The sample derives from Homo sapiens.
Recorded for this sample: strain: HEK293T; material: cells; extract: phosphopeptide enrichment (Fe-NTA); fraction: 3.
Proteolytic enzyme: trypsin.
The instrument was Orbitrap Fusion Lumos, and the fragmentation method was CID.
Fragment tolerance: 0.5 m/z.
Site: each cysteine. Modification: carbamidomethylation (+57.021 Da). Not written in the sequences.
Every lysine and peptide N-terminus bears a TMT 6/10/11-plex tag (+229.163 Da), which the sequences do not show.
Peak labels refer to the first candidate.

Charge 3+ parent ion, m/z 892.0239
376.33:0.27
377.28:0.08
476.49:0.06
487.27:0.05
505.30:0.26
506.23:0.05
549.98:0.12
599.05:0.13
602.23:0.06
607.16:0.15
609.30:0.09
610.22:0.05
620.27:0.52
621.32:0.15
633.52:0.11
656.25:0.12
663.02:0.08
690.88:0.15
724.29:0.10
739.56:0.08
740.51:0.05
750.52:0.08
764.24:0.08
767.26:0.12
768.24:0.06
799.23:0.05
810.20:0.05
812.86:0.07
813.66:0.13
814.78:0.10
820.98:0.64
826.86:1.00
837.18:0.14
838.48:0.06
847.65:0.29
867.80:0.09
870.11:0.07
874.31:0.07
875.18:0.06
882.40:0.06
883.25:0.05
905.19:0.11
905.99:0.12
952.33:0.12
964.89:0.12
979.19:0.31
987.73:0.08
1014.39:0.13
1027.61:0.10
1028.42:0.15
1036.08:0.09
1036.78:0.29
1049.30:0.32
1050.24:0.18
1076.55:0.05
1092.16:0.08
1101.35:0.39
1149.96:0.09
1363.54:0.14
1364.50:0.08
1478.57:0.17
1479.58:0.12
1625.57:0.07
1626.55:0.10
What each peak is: y1 +K = 376.33 | y2 +E = 505.30 | y3 +D = 620.27 | y4 +F = 767.26 | y5 +D = 882.40 | y6 +S(+79.97) = 1049.30 | y8++ +DF = 656.25 | b3 +FTM = 609.30 | b4 +D = 724.29 | b5 +L = 837.18 | b6 +D = 952.33 | b9 +S(+79.97)DE = 1363.54 | b10 +D = 1478.57 | b11 +F = 1625.57 | b11++ = 813.66 | b14++ +S(+79.97)DF = 1027.61 | y2-H2O = 487.27 | y3-H2O = 602.23 | y7-H3PO4++ = 549.98 | y8-H3PO4++ = 607.16 | y11-H3PO4++ = 812.86 | b9-H3PO4++ = 633.52 | b10-H3PO4++ = 690.88 | b11-H3PO4++ = 764.24 | b12-H3PO4++ = 847.65 | b13-H3PO4++ = 905.19 | b14-H3PO4++ = 979.19 | b15-H3PO4++ = 1036.78 | b15-H2O++ = 1076.55 | b7-H2O or b16-H3PO4++ = 1101.35 | y2 isotope = 506.23 | y3 isotope = 621.32 | y4 isotope = 768.24 | y6 isotope = 1050.24 | b9 isotope = 1364.50 | b10 isotope = 1479.58
Peptide call: FTMDLDS(+79.97)DEDFS(+79.97)DFDEK
Assignment confidence: very high
Error: -1.0 ppm
Matched intensity: 59%
Bonds covered: 12 of 16
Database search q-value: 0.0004
Protein's organism: Homo sapiens
Stretches of unproven order: F1-M3, S7-E9